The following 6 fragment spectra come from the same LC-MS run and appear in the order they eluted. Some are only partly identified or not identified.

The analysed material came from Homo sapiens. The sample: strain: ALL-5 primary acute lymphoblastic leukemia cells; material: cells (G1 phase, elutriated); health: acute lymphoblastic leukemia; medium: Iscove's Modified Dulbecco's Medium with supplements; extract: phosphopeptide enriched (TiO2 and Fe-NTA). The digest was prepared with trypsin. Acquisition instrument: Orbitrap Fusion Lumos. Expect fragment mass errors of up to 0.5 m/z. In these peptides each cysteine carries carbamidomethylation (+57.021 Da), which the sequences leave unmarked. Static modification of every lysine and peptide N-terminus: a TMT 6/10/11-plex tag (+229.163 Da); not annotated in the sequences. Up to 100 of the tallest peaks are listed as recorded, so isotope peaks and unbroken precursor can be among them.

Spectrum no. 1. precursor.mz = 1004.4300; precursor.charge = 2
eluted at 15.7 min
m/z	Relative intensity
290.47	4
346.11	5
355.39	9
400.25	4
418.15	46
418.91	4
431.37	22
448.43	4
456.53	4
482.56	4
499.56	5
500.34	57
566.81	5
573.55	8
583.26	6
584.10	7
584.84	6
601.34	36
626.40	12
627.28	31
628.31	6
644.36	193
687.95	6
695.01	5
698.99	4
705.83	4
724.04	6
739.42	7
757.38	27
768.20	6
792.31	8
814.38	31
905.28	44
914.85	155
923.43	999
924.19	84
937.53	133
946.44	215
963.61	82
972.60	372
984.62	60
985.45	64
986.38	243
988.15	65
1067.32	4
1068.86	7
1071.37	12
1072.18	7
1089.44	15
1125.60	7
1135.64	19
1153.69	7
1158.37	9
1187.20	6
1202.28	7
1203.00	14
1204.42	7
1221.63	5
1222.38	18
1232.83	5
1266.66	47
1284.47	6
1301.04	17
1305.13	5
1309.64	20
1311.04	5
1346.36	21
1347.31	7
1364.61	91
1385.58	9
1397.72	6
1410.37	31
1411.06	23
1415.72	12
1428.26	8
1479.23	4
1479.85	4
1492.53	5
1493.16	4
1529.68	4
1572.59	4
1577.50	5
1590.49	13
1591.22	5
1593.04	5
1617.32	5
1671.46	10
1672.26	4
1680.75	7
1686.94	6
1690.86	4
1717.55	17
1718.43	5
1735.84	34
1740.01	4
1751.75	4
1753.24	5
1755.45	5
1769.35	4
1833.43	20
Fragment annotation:
418.15 → y3+
644.36 → y5+
757.38 → y6+
814.38 → y7+
1309.64 → y12+
1410.37 → y13+
431.37 → b2+
1364.61 → b11+
627.28 → y5-NH3+
500.34 → b3-H3PO4+
601.34 → b4-H3PO4+
1266.66 → b11-H3PO4+
1346.36 → b11-H2O+
1735.84 → b15-H3PO4+
628.31 → y5-NH3+ iso1
1347.31 → b11-H2O+ iso1
ID: SNS(+79.97)TSSM(+15.99)SSGLPEQDR
Conf.: likely, 80%
Close rivals: S(+79.97)NSTSSM(+15.99)SSGLPEQDR - unlikely, 15%
Protein match: Tyrosine-protein kinase ABL2 (ABL2, P42684)

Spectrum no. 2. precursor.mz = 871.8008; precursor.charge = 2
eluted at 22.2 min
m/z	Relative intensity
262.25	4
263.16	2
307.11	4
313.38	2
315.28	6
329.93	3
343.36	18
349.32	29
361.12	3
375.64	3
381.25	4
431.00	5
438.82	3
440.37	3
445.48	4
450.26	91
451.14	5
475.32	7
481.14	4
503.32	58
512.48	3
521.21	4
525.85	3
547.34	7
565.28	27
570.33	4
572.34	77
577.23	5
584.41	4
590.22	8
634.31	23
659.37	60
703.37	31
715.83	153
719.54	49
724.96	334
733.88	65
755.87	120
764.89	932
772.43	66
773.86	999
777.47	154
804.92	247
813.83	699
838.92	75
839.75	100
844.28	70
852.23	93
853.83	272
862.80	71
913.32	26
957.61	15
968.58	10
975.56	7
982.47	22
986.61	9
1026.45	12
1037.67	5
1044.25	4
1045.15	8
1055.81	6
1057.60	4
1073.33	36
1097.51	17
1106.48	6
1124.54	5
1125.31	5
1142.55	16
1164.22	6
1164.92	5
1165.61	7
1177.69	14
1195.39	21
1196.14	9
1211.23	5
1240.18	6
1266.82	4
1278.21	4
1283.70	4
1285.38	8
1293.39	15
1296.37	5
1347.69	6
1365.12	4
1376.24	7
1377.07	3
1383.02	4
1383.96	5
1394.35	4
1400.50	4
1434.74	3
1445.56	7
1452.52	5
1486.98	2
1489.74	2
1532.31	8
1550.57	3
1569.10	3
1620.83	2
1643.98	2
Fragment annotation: no ion series assigned
ID: unknown

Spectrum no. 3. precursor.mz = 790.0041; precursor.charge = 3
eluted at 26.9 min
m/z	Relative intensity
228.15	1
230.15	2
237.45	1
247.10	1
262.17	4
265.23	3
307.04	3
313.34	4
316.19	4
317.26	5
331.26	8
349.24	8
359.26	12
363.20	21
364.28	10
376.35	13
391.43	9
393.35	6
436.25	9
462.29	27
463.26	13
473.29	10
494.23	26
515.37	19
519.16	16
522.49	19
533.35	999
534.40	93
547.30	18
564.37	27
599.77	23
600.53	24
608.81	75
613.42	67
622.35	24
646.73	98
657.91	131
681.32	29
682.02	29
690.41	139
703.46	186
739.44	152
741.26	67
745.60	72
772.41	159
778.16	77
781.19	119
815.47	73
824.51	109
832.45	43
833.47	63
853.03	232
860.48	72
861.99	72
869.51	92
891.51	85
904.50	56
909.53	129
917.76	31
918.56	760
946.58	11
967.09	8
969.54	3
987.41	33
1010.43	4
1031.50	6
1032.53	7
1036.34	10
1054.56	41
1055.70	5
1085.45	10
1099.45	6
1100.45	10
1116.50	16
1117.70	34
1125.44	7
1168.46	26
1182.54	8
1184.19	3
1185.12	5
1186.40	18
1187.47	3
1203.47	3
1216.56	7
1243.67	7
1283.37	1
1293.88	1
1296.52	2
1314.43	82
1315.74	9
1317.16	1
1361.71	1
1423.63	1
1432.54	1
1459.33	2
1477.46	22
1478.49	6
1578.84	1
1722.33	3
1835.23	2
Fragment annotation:
533.35 → y5+
703.46 → y7+
891.51 → y9+
1054.56 → y10+
622.35 → b9++
1314.43 → b10+
657.91 → b10++
739.44 → b11++
833.47 → b13++
861.99 → b14++
918.56 → b15++
772.41 → y8-H2O+
987.41 → b7-H3PO4+
494.23 → b7-H3PO4++
1168.46 → b8-H2O+
1216.56 → b10-H3PO4+
608.81 → b10-H3PO4++
781.19 → b12-H2O++
824.51 → b13-H2O++
853.03 → b14-H2O++
869.51 → b15-H3PO4++
909.53 → b15-H2O++
534.40 → y5+ iso1
1055.70 → y10+ iso1
ID: SS(+79.97)SM(+15.99)SS(+79.97)LTGAYTSGIPSSSR
Conf.: unlikely, 10%
Close rivals: S(+79.97)SSM(+15.99)SS(+79.97)LTGAYTSGIPSSSR - unlikely, 10%; SSSM(+15.99)S(+79.97)S(+79.97)LTGAYTSGIPSSSR - unlikely, 10%; SSS(+79.97)M(+15.99)SS(+79.97)LTGAYTSGIPSSSR - unlikely, 10%

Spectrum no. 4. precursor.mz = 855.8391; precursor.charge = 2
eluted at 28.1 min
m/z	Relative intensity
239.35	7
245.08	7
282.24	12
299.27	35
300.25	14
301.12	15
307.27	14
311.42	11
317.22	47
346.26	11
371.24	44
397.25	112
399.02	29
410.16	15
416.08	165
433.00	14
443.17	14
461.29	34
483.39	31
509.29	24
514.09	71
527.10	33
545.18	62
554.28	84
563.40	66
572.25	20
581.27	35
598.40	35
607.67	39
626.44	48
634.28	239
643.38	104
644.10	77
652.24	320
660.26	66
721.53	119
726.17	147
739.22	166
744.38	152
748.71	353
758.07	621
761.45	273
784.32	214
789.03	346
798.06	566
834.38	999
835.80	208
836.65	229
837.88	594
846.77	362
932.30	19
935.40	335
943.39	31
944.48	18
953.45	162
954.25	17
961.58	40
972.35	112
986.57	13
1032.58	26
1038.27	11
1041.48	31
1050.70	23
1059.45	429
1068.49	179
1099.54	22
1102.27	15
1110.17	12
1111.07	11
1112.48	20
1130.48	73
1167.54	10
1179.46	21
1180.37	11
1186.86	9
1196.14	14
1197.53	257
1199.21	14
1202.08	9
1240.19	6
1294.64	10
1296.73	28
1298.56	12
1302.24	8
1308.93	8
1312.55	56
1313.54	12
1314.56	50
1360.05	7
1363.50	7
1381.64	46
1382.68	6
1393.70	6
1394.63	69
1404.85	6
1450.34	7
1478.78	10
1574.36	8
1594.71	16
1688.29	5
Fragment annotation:
399.02 → y3+
514.09 → y4+
643.38 → y5+
758.07 → y6+
972.35 → y8+
1059.45 → y9+
1130.48 → y10+
1314.56 → y12+
397.25 → b1+
581.27 → b3+
652.24 → b4+
739.22 → b5+
953.45 → b7+
1068.49 → b8+
1197.53 → b9+
1312.55 → b10+
301.12 → y3-H3PO4+
416.08 → y4-H3PO4+
545.18 → y5-H3PO4+
660.26 → y6-H3PO4+
761.45 → y7-H3PO4+
961.58 → y9-H3PO4+
1041.48 → y9-H2O+
1032.58 → y10-H3PO4+
1112.48 → y10-H2O+
483.39 → b3-H3PO4+
563.40 → b3-H2O+
554.28 → b4-H3PO4+
634.28 → b4-H2O+
721.53 → b5-H2O+
834.38 → b6-H2O+
935.40 → b7-H2O+
1099.54 → b9-H3PO4+
1179.46 → b9-H2O+
1381.64 → b11-H3PO4+
846.77 → parent-H2O++
1180.37 → b9-H2O+ iso1
1313.54 → b10+ iso1
1382.68 → b11-H3PO4+ iso1
ID: S(+79.97)PSASITDEDS(+79.97)NV
Conf.: probable, 85%
Close rivals: SPS(+79.97)ASITDEDS(+79.97)NV - unlikely, 15%
Modifications: phosphorylation on S1 and phosphorylation on S11; Bond coverage: 8 of 12; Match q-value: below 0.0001; Protein match: Liprin-beta-1 (PPFIBP1, Q86W92)

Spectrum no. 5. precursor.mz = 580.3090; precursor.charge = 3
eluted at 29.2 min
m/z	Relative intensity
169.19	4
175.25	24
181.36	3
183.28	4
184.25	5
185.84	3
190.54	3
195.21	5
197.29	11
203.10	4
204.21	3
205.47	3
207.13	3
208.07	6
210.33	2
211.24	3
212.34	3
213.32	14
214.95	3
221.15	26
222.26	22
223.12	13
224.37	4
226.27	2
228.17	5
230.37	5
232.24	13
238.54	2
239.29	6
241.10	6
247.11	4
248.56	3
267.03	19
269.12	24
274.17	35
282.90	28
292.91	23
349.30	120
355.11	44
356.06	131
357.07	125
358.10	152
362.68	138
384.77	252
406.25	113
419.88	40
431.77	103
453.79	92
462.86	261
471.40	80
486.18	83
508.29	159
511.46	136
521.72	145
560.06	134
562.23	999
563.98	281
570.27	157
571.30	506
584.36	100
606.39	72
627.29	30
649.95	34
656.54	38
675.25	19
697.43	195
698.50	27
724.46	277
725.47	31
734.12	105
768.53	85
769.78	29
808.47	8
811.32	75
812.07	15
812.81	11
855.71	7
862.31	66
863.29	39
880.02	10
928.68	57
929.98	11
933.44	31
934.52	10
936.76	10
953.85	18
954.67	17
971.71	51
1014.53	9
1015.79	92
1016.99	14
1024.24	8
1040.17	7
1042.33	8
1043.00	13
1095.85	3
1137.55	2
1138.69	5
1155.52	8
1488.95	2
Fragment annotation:
175.25 → y1+
274.17 → y2+
221.15 → y3++
627.29 → y5+
362.68 → y6++
811.32 → y7+
406.25 → y7++
486.18 → y8++
521.72 → y9++
358.10 → b1+
471.40 → b2+
584.36 → b3+
292.91 → b3++
697.43 → b4+
349.30 → b4++
768.53 → b5+
384.77 → b5++
928.68 → b6+
1015.79 → b7+
508.29 → b7++
606.39 → b9++
649.95 → b10++
734.12 → b12-H3PO4++
724.46 → y6+ or b11-H2O++
698.50 → b4+ iso1
1016.99 → b7+ iso1
ID: QILIACSPVSS(+79.97)VR
Conf.: probable, 85%
Close rivals: QILIACSPVS(+79.97)SVR - unlikely, 15%
Modifications: phosphorylation on S11; Bond coverage: 12 of 12; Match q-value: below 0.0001; Protein match: Deoxynucleotidyltransferase terminal-interacting protein 2 (DNTTIP2, Q5QJE6)

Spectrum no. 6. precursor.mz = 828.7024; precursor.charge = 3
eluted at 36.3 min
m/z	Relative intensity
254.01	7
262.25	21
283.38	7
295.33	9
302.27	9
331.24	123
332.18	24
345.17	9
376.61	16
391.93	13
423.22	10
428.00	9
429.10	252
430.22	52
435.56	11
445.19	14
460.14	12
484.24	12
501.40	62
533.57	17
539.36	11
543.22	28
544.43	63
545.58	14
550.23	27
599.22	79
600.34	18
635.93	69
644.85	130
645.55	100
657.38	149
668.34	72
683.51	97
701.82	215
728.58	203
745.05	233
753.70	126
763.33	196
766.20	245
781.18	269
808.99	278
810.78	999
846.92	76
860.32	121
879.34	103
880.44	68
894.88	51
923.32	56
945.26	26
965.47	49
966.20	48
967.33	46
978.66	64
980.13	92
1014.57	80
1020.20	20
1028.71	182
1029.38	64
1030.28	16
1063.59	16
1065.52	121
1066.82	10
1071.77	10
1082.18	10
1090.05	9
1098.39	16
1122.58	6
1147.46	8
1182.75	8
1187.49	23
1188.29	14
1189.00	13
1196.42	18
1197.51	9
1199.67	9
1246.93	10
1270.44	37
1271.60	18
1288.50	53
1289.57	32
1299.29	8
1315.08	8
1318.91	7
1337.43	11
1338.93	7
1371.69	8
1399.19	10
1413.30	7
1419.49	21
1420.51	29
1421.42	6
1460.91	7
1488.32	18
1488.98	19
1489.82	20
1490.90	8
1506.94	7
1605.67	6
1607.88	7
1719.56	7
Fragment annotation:
262.25 → y2+
429.10 → y3+
599.22 → y5+
766.20 → y6+
879.34 → y7+
1065.52 → y9+
544.43 → b3+
657.38 → b4+
728.58 → b5+
1187.49 → b10+
1288.50 → b11+
644.85 → b11++
1419.49 → b12+
753.70 → b13++
860.32 → b15++
1028.71 → b18++
331.24 → y3-H3PO4+
668.34 → y6-H3PO4+
550.23 → y10-H3PO4++
978.66 → y19-H3PO4++
635.93 → b11-H2O++
745.05 → b13-H2O++
894.88 → b16-H3PO4++
701.82 → b12-H2O++ or b12-NH3++
430.22 → y3+ iso1
545.58 → b3+ iso1
600.34 → y5+ iso1
1188.29 → b10+ iso1
1289.57 → b11+ iso1
ID: NSLLAGGDDDTMSVIS(+79.97)GIS(+79.97)SR
Conf.: possible, 50%
Close rivals: NSLLAGGDDDTMSVIS(+79.97)GISS(+79.97)R - possible, 45%
Protein match: Cohesin subunit SA-2 (STAG2, Q8N3U4)